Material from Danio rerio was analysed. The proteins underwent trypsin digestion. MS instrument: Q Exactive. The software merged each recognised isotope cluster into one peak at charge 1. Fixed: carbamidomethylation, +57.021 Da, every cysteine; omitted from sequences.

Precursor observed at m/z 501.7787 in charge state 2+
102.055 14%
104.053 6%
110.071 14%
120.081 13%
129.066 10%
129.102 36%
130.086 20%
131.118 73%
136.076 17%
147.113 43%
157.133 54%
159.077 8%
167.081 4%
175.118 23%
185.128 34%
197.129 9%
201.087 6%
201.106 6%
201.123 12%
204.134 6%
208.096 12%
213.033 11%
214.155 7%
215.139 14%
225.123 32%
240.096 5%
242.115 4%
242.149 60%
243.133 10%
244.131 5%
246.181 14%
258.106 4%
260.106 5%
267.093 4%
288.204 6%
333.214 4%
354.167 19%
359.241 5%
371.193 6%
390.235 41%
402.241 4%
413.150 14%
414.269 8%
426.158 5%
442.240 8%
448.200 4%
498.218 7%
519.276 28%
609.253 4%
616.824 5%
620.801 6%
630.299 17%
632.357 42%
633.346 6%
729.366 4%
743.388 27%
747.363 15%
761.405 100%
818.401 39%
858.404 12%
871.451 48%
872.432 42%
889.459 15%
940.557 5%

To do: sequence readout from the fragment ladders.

Precursor m/z 501.7787 at 2+ works out to 1001.543 Da neutral mass.

y series from the C-terminal end, starting value H2O + H+ (19.018):
y1 147.113: +128.095 = K
y2 246.181: +99.068 = V
y3 333.214: +87.033 = S
y4 390.235: +57.021 = G
y5 519.276: +129.041 = E
y6 632.357: +113.081 = L/I
y7 761.405: +129.048 = E
y8 889.459: +128.054 = Q
Step from the last y ion to MH+: 113.09 = L/I

b-ion ladder, read starting at the N-terminus, from a single proton (1.007):
b2 242.149: +241.142 = a gap (could be L/I + Q, in either order)
b3 371.193: +129.044 = E

It matches LQELEGSVK, which is 1001.539 Da by calculation. These steps cannot tell L from I.

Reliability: firm
What each peak is: y1 (147.113), y2 (246.181), y3 (333.214), y4 (390.235), y5 (519.276), y6 (632.357), y7 (761.405), y8 (889.459), b2 (242.149), b3 (371.193), y1-H2O (129.102), y1-NH3 (130.086), y7-H2O (743.388), y8-H2O (871.451), y8-NH3 (872.432), b2-NH3 (225.123), b3-NH3 (354.167), a2 (214.155), int EL-CO (215.139), int QE-H2O (240.096), int EL (243.133), int GSV (244.131), int QE (258.106), imm. E (102.055)